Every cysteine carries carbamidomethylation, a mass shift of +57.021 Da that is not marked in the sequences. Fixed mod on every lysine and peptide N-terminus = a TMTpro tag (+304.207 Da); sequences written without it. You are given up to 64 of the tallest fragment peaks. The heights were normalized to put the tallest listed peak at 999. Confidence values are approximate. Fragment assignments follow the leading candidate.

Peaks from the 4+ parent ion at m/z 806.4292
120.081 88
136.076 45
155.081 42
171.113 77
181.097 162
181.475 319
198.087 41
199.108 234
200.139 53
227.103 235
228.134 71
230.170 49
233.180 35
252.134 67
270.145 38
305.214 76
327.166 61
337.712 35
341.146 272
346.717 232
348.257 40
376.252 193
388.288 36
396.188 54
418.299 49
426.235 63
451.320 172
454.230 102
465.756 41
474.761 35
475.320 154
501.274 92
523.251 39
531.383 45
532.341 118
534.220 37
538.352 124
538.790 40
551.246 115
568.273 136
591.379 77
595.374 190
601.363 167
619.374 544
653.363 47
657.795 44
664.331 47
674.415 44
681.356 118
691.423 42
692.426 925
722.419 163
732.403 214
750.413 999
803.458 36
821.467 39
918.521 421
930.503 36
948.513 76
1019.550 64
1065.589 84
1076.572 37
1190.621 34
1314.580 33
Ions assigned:
mz,ion
750.413,b5
692.426,y4
619.374,b4
918.521,y6
341.146,int PEN
227.103,int PE
199.108,int PT
346.717,y4^2+
732.403,b5-H2O
376.252,b1
595.374,y3
451.320,y1
601.363,b4-H2O
722.419,a5
181.097,int PT-H2O
475.320,b2
568.273,int PENLN
538.352,y2
681.356,int PENLNL
532.341,b3
454.230,int PENL
120.081,F immonium
1065.589,y7
591.379,a4
171.113,int PT-CO
305.214,whole tag
948.513,b7
228.134,int NL
252.134,int PTA-H2O
1019.550,b8
327.166,int PTAG
200.139,int NL-CO
674.415,y4-H2O
155.081,int PG
348.257,a1
821.467,y5
270.145,int PTA
1076.572,b9
930.503,b7-H2O
803.458,y5-H2O
337.712,y4-H2O^2+
Proposed sequence: AVGSMPTAGSAGSVPENLNLFPEPGSK
P(correct): 99%
Other candidates: none
Modifications: only the fixed ones
Chemical formula: C129[13C]14H230N32[15N]4O45S
Calculated monoisotopic mass: 3221.6888 Da
Precursor error: -0.3 ppm
Explained intensity: 84%
Protein match: Stromal membrane-associated protein 2 (Smap2, Q7TN29)
Location: 227-253
Taxon: Mus musculus
Neutral mass: 3221.688 Da

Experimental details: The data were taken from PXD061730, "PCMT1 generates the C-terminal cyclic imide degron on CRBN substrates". The study covers Homo sapiens and Mus musculus. Sample conditions: run type: fraction series; material: hippocampus; tmt channels: wild type and Crbn knockout mice (4 each); fraction: 14. The protease here was trypsin. These are HCD spectra acquired on Orbitrap Eclipse.